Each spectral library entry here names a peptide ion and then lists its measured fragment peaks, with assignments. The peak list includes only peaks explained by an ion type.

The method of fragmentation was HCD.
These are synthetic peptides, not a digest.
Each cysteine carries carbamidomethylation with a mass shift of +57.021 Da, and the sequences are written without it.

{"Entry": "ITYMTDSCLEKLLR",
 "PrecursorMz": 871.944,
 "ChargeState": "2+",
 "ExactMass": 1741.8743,
 "data": {"136.076": [57, "imm Y"], "175.118": [24, "y1"], "187.144": [23, "a2"], "197.128": [17, "b2-H2O"], "215.138": [27, "b2"], "237.122": [18, "int(TY-CO)"], "265.118": [19, "int(TY)"], "267.116": [13, "int(YM-CO)"], "288.203": [15, "y2"], "295.109": [13, "int(YM)"], "360.191": [67, "b3-H2O"], "378.201": [18, "b3"], "396.156": [11, "int(TYM)"], "401.289": [17, "y3"], "509.792": [10, "y8²⁺"], "529.382": [22, "y4"], "617.826": [19, "y10²⁺"], "658.420": [18, "y5"], "674.349": [9, "y11-H2O²⁺"], "683.347": [44, "y11²⁺"], "764.882": [60, "y12²⁺"], "815.400": [28, "y13²⁺"], "862.931": [18, "p-H2O²⁺"], "931.548": [20, "y7"], "1018.570": [52, "y8"], "1133.604": [73, "y9"], "1234.642": [100, "y10"], "1347.671": [11, "y11-H2O"], "1365.675": [50, "y11"], "1528.759": [33, "y12"]}}
Est. probability: 99%

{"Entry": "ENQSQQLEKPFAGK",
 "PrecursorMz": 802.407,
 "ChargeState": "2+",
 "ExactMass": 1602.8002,
 "data": {"101.071": [5, "imm Q"], "129.102": [6, "y1-H2O"], "147.113": [5, "y1"], "204.134": [19, "y2"], "216.097": [4, "a2"], "226.082": [7, "b2-H2O"], "243.108": [4, "int(NQ)"], "244.093": [4, "b2"], "275.171": [12, "y3"], "344.158": [4, "a3"], "354.140": [12, "b3-H2O"], "372.152": [10, "b3"], "422.243": [4, "y4"], "441.172": [8, "b4-H2O"], "444.259": [3, "int(KPFA)"], "458.202": [3, "int(NQSQ)"], "459.180": [5, "b4"], "519.293": [66, "y5"], "569.231": [8, "b5-H2O"], "587.244": [4, "b5"], "616.836": [8, "y11²⁺"], "647.388": [25, "y6"], "671.861": [6, "y12-H2O²⁺"], "672.355": [13, "y12-NH3²⁺"], "680.865": [16, "y12²⁺"], "697.287": [7, "b6-H2O"], "698.274": [6, "b6-NH3"], "715.297": [7, "b6"], "729.370": [3, "y13-NH3²⁺"], "737.889": [9, "y13²⁺"], "758.413": [3, "y7-H2O"], "776.431": [24, "y7"], "793.403": [100, "p-H2O²⁺"], "810.373": [7, "b7-H2O"], "811.362": [7, "b7-NH3"], "828.388": [8, "b7"], "889.514": [24, "y8"], "939.418": [3, "b8-H2O"], "940.402": [5, "b8-NH3"], "957.427": [9, "b8"], "1000.546": [8, "y9-NH3"], "1017.573": [19, "y9"], "1085.521": [3, "b9"], "1128.608": [6, "y10-NH3"], "1145.634": [11, "y10"], "1232.665": [21, "y11"], "1360.716": [3, "y12"], "1400.684": [4, "b12"]}}
Est. probability: 99%

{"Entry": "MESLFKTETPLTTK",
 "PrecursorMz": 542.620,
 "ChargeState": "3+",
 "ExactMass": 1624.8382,
 "data": {"104.053": [4, "imm M"], "120.081": [4, "imm F"], "129.103": [10, "y1-H2O"], "147.113": [3, "y1"], "173.129": [3, "int(SL-CO)"], "201.124": [3, "int(SL)"], "231.097": [1, "int(TE)"], "233.096": [33, "a2"], "248.161": [4, "y2"], "261.091": [29, "b2"], "276.171": [7, "int(FK)"], "280.176": [5, "y5²⁺"], "312.156": [1, "int(ESL-H2O)"], "330.112": [2, "b3-H2O"], "330.167": [2, "int(ESL)"], "348.123": [4, "b3"], "348.193": [2, "int(SLF)"], "349.208": [4, "y3"], "436.740": [1, "y8-H2O²⁺"], "443.196": [1, "b4-H2O"], "460.239": [1, "int(KTET)"], "461.203": [1, "b4"], "462.292": [1, "y4"], "476.289": [1, "int(SLFK)"], "509.793": [7, "y9²⁺"], "536.617": [6, "p-H2O³⁺"], "536.950": [8, "p-NH3³⁺"], "559.346": [15, "y5"], "574.323": [2, "y10-H2O²⁺"], "583.327": [15, "y10²⁺"], "639.870": [7, "y11²⁺"], "660.394": [7, "y6"], "674.380": [11, "y12-H2O²⁺"], "683.385": [100, "y12²⁺"], "738.902": [16, "y13-H2O²⁺"], "747.907": [47, "y13²⁺"], "771.421": [1, "y7-H2O"], "789.434": [6, "y7"], "872.471": [1, "y8-H2O"], "890.483": [13, "y8"], "1018.579": [4, "y9"], "1165.647": [2, "y10"]}}
Est. probability: 99%

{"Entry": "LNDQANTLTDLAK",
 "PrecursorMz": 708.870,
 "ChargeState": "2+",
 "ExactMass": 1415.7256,
 "data": {"101.071": [4, "imm Q"], "129.102": [9, "y1-H2O"], "130.086": [6, "y1-NH3"], "147.113": [19, "y1"], "200.139": [16, "a2"], "211.108": [24, "b2-NH3"], "216.097": [4, "int(NT)"], "218.150": [25, "y2"], "228.134": [57, "b2"], "230.077": [14, "int(ND)"], "244.092": [18, "int(DQ)"], "315.131": [7, "int(DQA)"], "325.150": [5, "b3-H2O"], "326.134": [13, "b3-NH3"], "330.165": [5, "int(LTD)"], "331.234": [21, "y3"], "343.161": [45, "b3"], "358.135": [17, "int(NDQ)"], "429.172": [13, "int(NDQA)"], "446.260": [21, "y4"], "454.191": [9, "b4-NH3"], "471.216": [11, "b4"], "525.231": [7, "b5-NH3"], "528.789": [9, "y10-H2O²⁺"], "542.256": [9, "b5"], "547.309": [50, "y5"], "660.393": [32, "y6"], "699.863": [4, "p-H2O²⁺"], "700.358": [5, "p-NH3²⁺"], "740.322": [5, "b7-NH3"], "743.426": [5, "y7-H2O"], "761.441": [41, "y7"], "857.473": [9, "y8-H2O"], "858.461": [11, "y8-NH3"], "875.482": [84, "y8"], "928.510": [9, "y9-H2O"], "929.499": [12, "y9-NH3"], "946.520": [100, "y9"], "1057.554": [19, "y10-NH3"], "1074.578": [25, "y10"], "1171.598": [5, "y11-H2O"], "1189.604": [70, "y11"], "1286.612": [5, "y12-NH3"], "1303.650": [13, "y12"]}}
Est. probability: 99%

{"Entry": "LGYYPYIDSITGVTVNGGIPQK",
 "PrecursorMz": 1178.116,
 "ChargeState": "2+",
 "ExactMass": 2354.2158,
 "data": {"136.076": [63, "imm Y"], "226.119": [21, "int(PQ)"], "233.128": [19, "int(YP-CO)"], "258.145": [4, "y2-NH3"], "261.123": [32, "int(YP)"], "275.171": [4, "y2"], "334.176": [46, "b3"], "354.214": [6, "y3-H2O"], "372.224": [100, "y3"], "374.207": [17, "int(PYI)"], "384.154": [4, "int(GYY)"], "469.243": [20, "a4"], "485.306": [5, "y4"], "489.234": [33, "int(PYID)"], "497.237": [5, "b4"], "542.325": [3, "y5"], "566.294": [8, "a5"], "576.266": [9, "int(PYIDS)"], "594.289": [6, "b5"], "599.353": [13, "y6"], "689.352": [4, "int(PYIDSI)"], "713.392": [18, "y7"], "729.358": [5, "a6"], "757.353": [7, "b6"], "812.464": [6, "y8"], "842.444": [5, "a7"], "870.436": [4, "b7"], "913.510": [26, "y9"], "930.008": [6, "y18²⁺"], "1011.529": [4, "y19²⁺"], "1012.573": [6, "y10"], "1069.598": [20, "y11"], "1170.648": [36, "y12"], "1283.726": [8, "y13"], "1370.759": [12, "y14"], "1485.794": [21, "y15"], "1598.873": [8, "y16"], "1859.004": [14, "y18"]}}
Est. probability: 99%

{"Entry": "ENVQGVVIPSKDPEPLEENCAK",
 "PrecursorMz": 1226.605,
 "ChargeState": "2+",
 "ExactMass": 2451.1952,
 "data": {"226.083": [6, "b2-H2O"], "228.134": [7, "int(VQ)"], "244.093": [21, "b2"], "256.166": [8, "int(GVV)"], "285.155": [13, "int(VQG)"], "313.187": [6, "int(PSK)"], "325.151": [14, "b3-H2O"], "342.176": [7, "int(NVQ)"], "343.161": [16, "b3"], "378.180": [10, "y3"], "384.225": [15, "int(VQGV)"], "428.211": [9, "int(PSKD)"], "453.206": [8, "b4-H2O"], "471.216": [7, "b4"], "492.223": [19, "y4"], "510.230": [20, "b5-H2O"], "511.218": [17, "b5-NH3"], "525.264": [5, "int(PSKDP)"], "528.242": [18, "b5"], "599.315": [14, "a6"], "609.298": [21, "b6-H2O"], "610.284": [44, "b6-NH3"], "621.264": [13, "y5"], "627.309": [37, "b6"], "654.305": [8, "int(PSKDPE)"], "698.385": [7, "a7"], "708.366": [12, "b7-H2O"], "709.353": [36, "b7-NH3"], "726.378": [29, "b7"], "750.310": [13, "y6"], "807.377": [14, "y14²⁺"], "822.437": [15, "b8-NH3"], "839.464": [12, "b8"], "863.924": [5, "y15²⁺"], "960.445": [56, "y8"], "1169.520": [6, "y10-NH3"], "1186.540": [94, "y10"], "1217.607": [7, "p-H2O²⁺"], "1218.100": [12, "p-NH3²⁺"], "1266.675": [14, "b12"], "1301.576": [15, "y11"], "1595.738": [6, "y14-H2O"], "1596.738": [11, "y14-H2O iso1"], "1613.748": [100, "y14"], "1726.834": [16, "y15"], "1825.903": [10, "y16"]}}
Est. probability: 99%